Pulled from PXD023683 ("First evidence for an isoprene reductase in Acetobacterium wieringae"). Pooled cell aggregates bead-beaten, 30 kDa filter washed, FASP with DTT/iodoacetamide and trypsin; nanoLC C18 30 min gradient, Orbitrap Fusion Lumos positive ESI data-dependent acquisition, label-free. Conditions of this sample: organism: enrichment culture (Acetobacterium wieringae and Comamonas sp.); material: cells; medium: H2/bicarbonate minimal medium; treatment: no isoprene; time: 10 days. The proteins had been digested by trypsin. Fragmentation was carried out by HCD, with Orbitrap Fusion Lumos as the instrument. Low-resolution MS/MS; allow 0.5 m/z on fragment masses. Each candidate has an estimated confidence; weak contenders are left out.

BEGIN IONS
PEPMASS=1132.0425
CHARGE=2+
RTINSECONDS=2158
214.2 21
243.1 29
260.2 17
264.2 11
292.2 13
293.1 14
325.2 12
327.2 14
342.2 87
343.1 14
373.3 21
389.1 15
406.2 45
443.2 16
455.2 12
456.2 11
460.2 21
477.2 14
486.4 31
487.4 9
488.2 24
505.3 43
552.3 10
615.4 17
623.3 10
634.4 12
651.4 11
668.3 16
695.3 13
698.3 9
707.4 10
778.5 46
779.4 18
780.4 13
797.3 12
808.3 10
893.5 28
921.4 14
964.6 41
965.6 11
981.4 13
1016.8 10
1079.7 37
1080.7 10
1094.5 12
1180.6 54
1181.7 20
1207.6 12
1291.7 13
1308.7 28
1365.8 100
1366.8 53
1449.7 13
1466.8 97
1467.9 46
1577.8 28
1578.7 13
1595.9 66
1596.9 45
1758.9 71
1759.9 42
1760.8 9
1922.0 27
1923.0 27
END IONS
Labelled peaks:
260.2 → y2 +IK
373.3 → y3 +L
486.4 → y4 +L
615.4 → y5 +E
778.5 → y6 +Y
893.5 → y7 +D
964.6 → y8 +A
1079.7 → y9 +D
1180.6 → y10 +T
1308.7 → y11 +Q
1365.8 → y12 +G
1466.8 → y13 +T
1595.9 → y14 +E
1758.9 → y15 +Y
1922.0 → y16 +Y
214.2 → b2 +VN
342.2 → b3 +Q
505.3 → b4 +Y
668.3 → b5 +Y
797.3 → b6 +E
243.1 → y2-NH3
1291.7 → y11-NH3
1449.7 → y13-NH3
1577.8 → y14-H2O
325.2 → b3-NH3
488.2 → b4-NH3
651.4 → b5-NH3
477.2 → a4
965.6 → y8 M+1
1080.7 → y9 M+1
1181.7 → y10 M+1
1366.8 → y12 M+1
1467.9 → y13 M+1
1578.7 → y14-H2O M+1
1596.9 → y14 M+1
1759.9 → y15 M+1
1923.0 → y16 M+1
Assignment: VNQYYETGQTDADYELLIK
Confidence in the match: almost certain, 99%
PTMs: none; Chemical formula: C101H151N23O36; Calculated mass: 2262.0692 Da; Cleavages seen: 16 of 18; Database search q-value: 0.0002; Residues whose order the peaks leave open: V1-N2, I18-K19